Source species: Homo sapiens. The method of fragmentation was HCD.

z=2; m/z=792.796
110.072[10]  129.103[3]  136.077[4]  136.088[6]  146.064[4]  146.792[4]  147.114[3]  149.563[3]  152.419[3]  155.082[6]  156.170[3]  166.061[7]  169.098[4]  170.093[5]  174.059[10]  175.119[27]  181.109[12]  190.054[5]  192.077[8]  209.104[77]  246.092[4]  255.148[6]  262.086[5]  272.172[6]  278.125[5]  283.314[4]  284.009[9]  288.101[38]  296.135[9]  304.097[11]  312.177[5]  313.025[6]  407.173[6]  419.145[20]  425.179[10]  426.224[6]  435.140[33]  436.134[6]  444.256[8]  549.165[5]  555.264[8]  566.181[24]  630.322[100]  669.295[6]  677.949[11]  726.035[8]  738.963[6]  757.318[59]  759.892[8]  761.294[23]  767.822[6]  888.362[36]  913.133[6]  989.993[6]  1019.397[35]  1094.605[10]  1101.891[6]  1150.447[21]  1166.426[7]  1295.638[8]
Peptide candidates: {"[Acetyl]-MNM[Oxidation]MMMSDENHR": 0.75, "[Acetyl]-M[Oxidation]NMMMMSDENHR": 0.15, "[Acetyl]-MNMM[Oxidation]MMSDENHR": 0.10}
The fragments leave the site open.
Protein match: DDB1- and CUL4-associated factor 15 (DCAF15, Q66K64) | Species: Homo sapiens | Measured neutral mass: 1583.577 Da
Annotation for the leading candidate:
110.072 → Imm-H
146.064 → a1
174.059 → b1
175.119 → y1
288.101 → b2
312.177 → y2
426.224 → y3
435.140 → b3
555.264 → y4
566.181 → b4
757.318 → y6
888.362 → y7
1019.397 → y8
1150.447 → y9